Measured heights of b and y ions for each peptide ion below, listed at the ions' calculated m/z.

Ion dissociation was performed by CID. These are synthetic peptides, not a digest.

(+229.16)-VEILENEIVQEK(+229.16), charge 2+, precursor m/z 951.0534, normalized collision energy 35
329.239	3200 "b1+"
376.276	6000 "y1+"
458.281	9999 "b2+"
487.790	800 "y6++"
505.318	4099 "y2+"
544.811	500 "y7++"
571.365	8500 "b3+"
633.377	7499 "y3+"
684.449	7797 "b4+"
732.445	8300 "y4+"
786.938	900 "y11++"
813.492	9198 "b5+"
845.529	6498 "y5+"
927.535	3701 "b6+"
974.572	2600 "y6+"
1056.578	8598 "b7+"
1088.615	8700 "y7+"
1169.661	7900 "b8+"
1217.657	6899 "y8+"
1268.730	7402 "b9+"
1330.742	8700 "y9+"
1396.788	2800 "b10+"
1443.826	4099 "y10+"
1525.831	3200 "b11+"
1572.868	3701 "y11+"

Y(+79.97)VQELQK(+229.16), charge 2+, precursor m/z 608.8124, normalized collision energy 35
343.105	1200 "b2+"
376.276	8500 "y1+"
437.763	3401 "y5++"
471.164	1800 "b3+"
487.298	700 "y6++"
504.334	9999 "y2+"
600.207	8900 "b4+"
617.418	3501 "y3+"
713.291	7099 "b5+"
746.461	3000 "y4+"
841.349	4099 "b6+"
874.520	500 "y5+"
973.588	1000 "y6+"

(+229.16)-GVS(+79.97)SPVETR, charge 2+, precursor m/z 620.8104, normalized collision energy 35
175.119	200 "y1+"
276.167	7699 "y2+"
287.192	400 "b1+"
344.685	300 "y6++"
386.260	900 "b2+"
405.209	500 "y3+"
504.278	700 "y4+"
553.258	1700 "b3+"
601.330	4299 "y5+"
640.290	400 "b4+"
688.362	9999 "y6+"
737.343	400 "b5+"
836.412	900 "b6+"
855.361	300 "y7+"
954.429	100 "y8+"
965.454	5000 "b7+"
1066.502	600 "b8+"

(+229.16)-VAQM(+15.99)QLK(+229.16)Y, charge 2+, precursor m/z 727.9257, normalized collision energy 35
329.239	2500 "b1+"
539.339	2500 "y2+"
637.389	9999 "b7++"
1126.613	2500 "y7+"

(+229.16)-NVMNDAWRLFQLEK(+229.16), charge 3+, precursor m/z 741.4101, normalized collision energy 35
344.213	800 "b1+"
376.276	1200 "y1+"
443.282	600 "b2+"
505.318	800 "y2+"
574.322	500 "b3+"
581.861	100 "y7++"
608.808	400 "b8++"
618.402	1000 "y3+"
665.350	200 "b9++"
674.901	300 "y8++"
688.365	500 "b4+"
710.419	9999 "y9++"
746.461	200 "y4+"
767.933	300 "y10++"
802.914	200 "b11++"
803.392	4499 "b5+"
824.954	500 "y11++"
859.456	600 "b12++"
874.429	1000 "b6+"
890.474	1300 "y12++"
893.529	800 "y5+"
923.977	1300 "b13++"
940.009	1100 "y13++"
1006.613	600 "y6+"
1060.508	200 "b7+"

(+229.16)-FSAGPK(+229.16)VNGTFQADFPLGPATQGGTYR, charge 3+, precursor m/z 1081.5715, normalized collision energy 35
377.239	200 "b1+"
464.271	300 "b2+"
504.249	100 "y10++"
523.824	300 "b6++"
535.308	400 "b3+"
553.273	300 "y5+"
573.358	400 "b7++"
592.329	300 "b4+"
609.317	500 "y12++"
630.379	500 "b8++"
658.890	400 "b9++"
681.331	200 "y6+"
682.852	200 "y13++"
709.414	700 "b10++"
782.379	400 "y7+"
782.948	1200 "b11++"
846.977	3000 "b12++"
853.416	100 "y8+"
882.496	1300 "b13++"
940.009	9999 "b14++"
950.469	1700 "y9+"
992.482	100 "y19++"
1007.490	2500 "y10+"
1013.544	3899 "b15++"
1046.640	900 "b6+"
1049.503	2400 "y20++"
1062.070	500 "b16++"
1118.612	1100 "b17++"
1120.575	600 "y11+"
1145.708	300 "b7+"
1147.123	900 "b18++"
1217.627	5297 "y12+"
1231.168	300 "b20++"
1259.751	300 "b8+"
1281.692	300 "b21++"
1316.773	200 "b9+"
1326.193	400 "y23++"
1345.721	500 "b22++"
1354.703	900 "y24++"
1364.696	5400 "y13+"
1374.231	100 "b23++"
1390.222	200 "y25++"
1402.742	100 "b24++"
1417.820	200 "b10+"
1433.738	1000 "y26++"
1453.266	100 "b25++"
1479.723	1100 "y14+"
1534.798	900 "b26++"
1550.760	800 "y15+"
1564.889	200 "b11+"
1678.818	400 "y16+"
1692.947	200 "b12+"
1825.887	300 "y17+"
1879.011	300 "b14+"
1983.956	200 "y19+"

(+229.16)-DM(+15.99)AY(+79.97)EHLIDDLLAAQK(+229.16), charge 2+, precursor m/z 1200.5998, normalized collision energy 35
345.197	900 "b1+"
376.276	1600 "y1+"
492.233	300 "b2+"
504.334	1999 "y2+"
563.270	400 "b3+"
575.371	3300 "y3+"
646.409	3601 "y4+"
649.788	100 "b8++"
707.302	200 "b9++"
759.493	1899 "y5+"
764.815	300 "b10++"
806.299	900 "b4+"
821.357	200 "b11++"
872.577	9999 "y6+"
877.899	300 "b12++"
913.418	500 "b13++"
919.469	200 "y13++"
935.342	1899 "b5+"
948.936	300 "b14++"
954.987	300 "y14++"
987.604	9999 "y7+"
1012.966	300 "b15++"
1028.505	3100 "y15++"
1072.401	1999 "b6+"
1102.631	5800 "y8+"
1185.485	1000 "b7+"
1215.715	3501 "y9+"
1298.569	2500 "b8+"
1328.799	2099 "y10+"
1413.596	5400 "b9+"
1465.858	3999 "y11+"
1528.623	4499 "b10+"
1594.900	1000 "y12+"
1641.707	800 "b11+"
1754.791	1500 "b12+"
1825.828	1200 "b13+"
1837.930	400 "y13+"
1896.865	1000 "b14+"
1908.967	500 "y14+"

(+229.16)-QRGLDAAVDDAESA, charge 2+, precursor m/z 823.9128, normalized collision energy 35
471.272	652 "b7++"
514.330	435 "b2+"
520.806	1087 "b8++"
571.351	435 "b3+"
578.320	8261 "b9++"
635.833	9999 "b10++"
645.302	435 "y13++"
684.435	652 "b4+"
735.873	870 "b12++"
777.326	2391 "y8+"
779.389	8041 "b13++"
799.462	4565 "b5+"
848.363	217 "y9+"
870.500	435 "b6+"
941.537	652 "b7+"
1040.605	870 "b8+"
1155.632	435 "b9+"

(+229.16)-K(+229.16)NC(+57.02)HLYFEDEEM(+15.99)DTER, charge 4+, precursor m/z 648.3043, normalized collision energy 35
304.162	500 "y2+"
334.139	500 "y5++"
371.220	2099 "b5+++"
398.661	500 "y6++"
405.209	1200 "y3+"
425.574	4599 "b6+++"
431.254	200 "b3++"
463.182	300 "y7++"
474.597	2800 "b7+++"
499.784	4199 "b4++"
517.611	7797 "b8+++"
520.236	3200 "y4+"
556.326	9999 "b5++"
577.239	200 "y13+++"
585.217	700 "y9++"
587.428	100 "b1+"
598.968	9799 "b10+++"
630.582	600 "y14+++"
637.858	4099 "b6++"
641.982	600 "b11+++"
658.751	300 "y10++"
667.272	3100 "y5+"
668.596	800 "y15+++"
690.994	3401 "b12+++"
701.471	100 "b2+"
711.392	1899 "b7++"
729.336	2099 "b13+++"
740.283	600 "y11++"
763.019	1000 "b14+++"
775.913	3999 "b8++"
796.314	2800 "y6+"
806.033	1300 "b15+++"
833.427	3000 "b9++"
861.502	100 "b3+"
897.948	2700 "b10++"
925.357	1100 "y7+"
962.469	1200 "b11++"
1040.384	1600 "y8+"
1169.426	600 "y9+"
1316.495	700 "y10+"
1479.558	100 "y11+"

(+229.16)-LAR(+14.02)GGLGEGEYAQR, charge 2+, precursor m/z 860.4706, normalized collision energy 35
303.178	500 "y2+"
343.254	2300 "b1+"
374.215	200 "y3+"
414.291	1500 "b2+"
434.782	100 "b7++"
499.303	700 "b8++"
511.749	200 "y9++"
527.814	400 "b9++"
537.278	8197 "y4+"
584.408	1300 "b3+"
592.335	1200 "b10++"
641.430	400 "b4+"
653.829	700 "y12++"
666.321	600 "y5+"
673.867	3000 "b11++"
689.347	400 "y13++"
698.451	300 "b5+"
709.385	3000 "b12++"
723.342	9999 "y6+"
773.415	4899 "b13++"
811.535	1000 "b6+"
852.385	4499 "y7+"
868.557	1100 "b7+"
909.406	1000 "y8+"
997.599	8998 "b8+"
1022.490	1000 "y9+"
1054.621	700 "b9+"
1079.512	1300 "y10+"
1136.533	6201 "y11+"
1183.663	8100 "b10+"
1346.727	900 "b11+"
1417.764	1700 "b12+"
1545.822	4399 "b13+"

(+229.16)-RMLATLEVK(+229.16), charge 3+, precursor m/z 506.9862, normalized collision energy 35
188.642	100 "y1++"
193.639	300 "b1++"
238.176	100 "y2++"
259.160	200 "b2++"
315.702	400 "b3++"
351.220	600 "b4++"
359.239	400 "y4++"
376.276	6201 "y1+"
386.271	300 "b1+"
401.744	2300 "b5++"
445.281	300 "y6++"
458.286	3401 "b6++"
475.344	7001 "y2+"
501.823	200 "y7++"
522.807	9999 "b7++"
572.341	2300 "b8++"
604.387	5097 "y3+"
630.396	300 "b3+"
701.433	500 "b4+"
717.471	1200 "y4+"
802.481	900 "b5+"
818.518	400 "y5+"
889.556	200 "y6+"
915.565	500 "b6+"
1002.640	100 "y7+"
1044.607	700 "b7+"
1143.676	100 "b8+"

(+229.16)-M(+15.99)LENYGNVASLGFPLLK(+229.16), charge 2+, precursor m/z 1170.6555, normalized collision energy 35
376.276	1852 "y1+"
377.206	370 "b1+"
489.360	1482 "y2+"
490.290	370 "b2+"
619.332	741 "b3+"
699.497	9999 "y4+"
733.375	370 "b4+"
804.472	741 "y13++"
846.565	1482 "y5+"
896.439	1111 "b5+"
903.586	6293 "y6+"
953.460	370 "b6+"
1016.671	2221 "y7+"
1067.503	1482 "b7+"
1103.703	5556 "y8+"
1174.740	4443 "y9+"
1237.608	1852 "b9+"
1273.808	1111 "y10+"
1324.641	1111 "b10+"
1387.851	741 "y11+"
1437.724	1111 "b11+"
1444.873	2593 "y12+"
1494.746	741 "b12+"
1607.936	1111 "y13+"
1641.814	2593 "b13+"
1721.979	1482 "y14+"
1851.021	370 "y15+"
1851.951	741 "b15+"
1964.105	370 "y16+"
1965.035	1111 "b16+"